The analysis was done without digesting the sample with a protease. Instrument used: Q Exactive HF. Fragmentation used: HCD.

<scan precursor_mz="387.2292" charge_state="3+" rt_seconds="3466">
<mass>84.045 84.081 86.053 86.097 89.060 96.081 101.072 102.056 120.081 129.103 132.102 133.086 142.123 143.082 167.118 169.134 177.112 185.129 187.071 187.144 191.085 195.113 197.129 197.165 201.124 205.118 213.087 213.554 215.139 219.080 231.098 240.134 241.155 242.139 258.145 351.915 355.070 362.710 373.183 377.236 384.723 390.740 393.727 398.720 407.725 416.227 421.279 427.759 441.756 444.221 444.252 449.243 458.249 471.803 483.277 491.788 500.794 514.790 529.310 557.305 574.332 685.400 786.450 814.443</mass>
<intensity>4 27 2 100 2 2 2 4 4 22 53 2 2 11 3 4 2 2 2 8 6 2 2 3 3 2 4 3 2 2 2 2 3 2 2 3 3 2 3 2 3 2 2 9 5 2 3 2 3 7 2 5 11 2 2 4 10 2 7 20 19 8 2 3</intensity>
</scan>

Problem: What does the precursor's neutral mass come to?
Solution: Computed: 1158.666 Da. Method: (m/z − 1.00728) × 3.

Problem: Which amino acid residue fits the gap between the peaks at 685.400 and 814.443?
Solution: The interval measures 129.043 and matches glutamate (E), residue mass 129.043.

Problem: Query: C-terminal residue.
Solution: Leucine or isoleucine (L/I)

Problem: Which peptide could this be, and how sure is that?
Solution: RESALKETLL 0.99

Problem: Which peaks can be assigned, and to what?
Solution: 86.097 -> Imm-L/I | 132.102 -> y1 | 84.081 -> Imm-K-NH3 | 557.305 -> b5 | 458.249 -> b8 2+ | 398.720 -> b7-H2O 2+ | 187.144 -> internal TL-CO | 685.400 -> b6 | 529.310 -> a5 | 444.221 -> b4 | 449.243 -> b8-H2O 2+ | 407.725 -> b7 2+ | 213.087 -> internal ET-H2O | 102.056 -> Imm-E | 84.045 -> Imm-E-H2O | 373.183 -> b3 | 814.443 -> b7 | 416.227 -> a4 | 258.145 -> internal KE | 514.790 -> b9 2+ | 215.139 -> internal TL | 240.134 -> internal KE-H2O | 185.129 -> internal AL | 231.098 -> internal ET | 786.450 -> a7 | 197.129 -> internal TL-H2O

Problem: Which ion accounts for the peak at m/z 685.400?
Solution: The peak at m/z 685.400 is assigned to b6, which represents the first 6 residues (RESALK), charge 1+.

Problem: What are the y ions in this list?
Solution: y1.

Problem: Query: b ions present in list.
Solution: b3, b4, b5, b6, b7, b8 and b9.